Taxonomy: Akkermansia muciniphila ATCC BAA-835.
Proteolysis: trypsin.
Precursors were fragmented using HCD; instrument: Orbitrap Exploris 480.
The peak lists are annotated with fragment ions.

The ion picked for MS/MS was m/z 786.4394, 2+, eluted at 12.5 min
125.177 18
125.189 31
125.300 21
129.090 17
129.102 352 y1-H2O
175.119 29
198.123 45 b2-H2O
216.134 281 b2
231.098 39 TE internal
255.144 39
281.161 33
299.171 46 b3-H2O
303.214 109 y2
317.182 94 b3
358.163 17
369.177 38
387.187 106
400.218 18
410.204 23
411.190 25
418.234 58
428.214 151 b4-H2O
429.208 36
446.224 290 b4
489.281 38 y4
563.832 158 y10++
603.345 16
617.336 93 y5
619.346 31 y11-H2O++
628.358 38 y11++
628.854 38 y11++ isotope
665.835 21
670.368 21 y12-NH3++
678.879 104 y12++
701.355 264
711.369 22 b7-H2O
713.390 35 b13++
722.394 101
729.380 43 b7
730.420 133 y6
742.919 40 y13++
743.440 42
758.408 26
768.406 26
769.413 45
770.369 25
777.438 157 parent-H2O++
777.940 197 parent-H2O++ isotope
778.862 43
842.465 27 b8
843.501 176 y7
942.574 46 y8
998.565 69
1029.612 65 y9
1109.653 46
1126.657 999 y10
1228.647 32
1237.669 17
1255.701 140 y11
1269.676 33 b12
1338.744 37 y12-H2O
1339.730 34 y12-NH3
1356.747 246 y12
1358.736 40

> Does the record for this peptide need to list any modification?
The answer is no.

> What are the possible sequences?
SKTEPSVIIQADRK
Probability correct: 0.99
Also possible: none found

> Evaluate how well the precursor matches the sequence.
From the calculated m/z, 786.4412, an error of -2.3 ppm follows.

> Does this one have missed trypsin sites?
Cleavage was missed after K2 and R13, for a total of 2.

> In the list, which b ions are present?
b2, b3, b4, b7, b8, b12 and b13.

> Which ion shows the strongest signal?
The ion observed at m/z 1126.657 is y10. It represents the last 10 residues (PSVIIQADRK), charge 1+.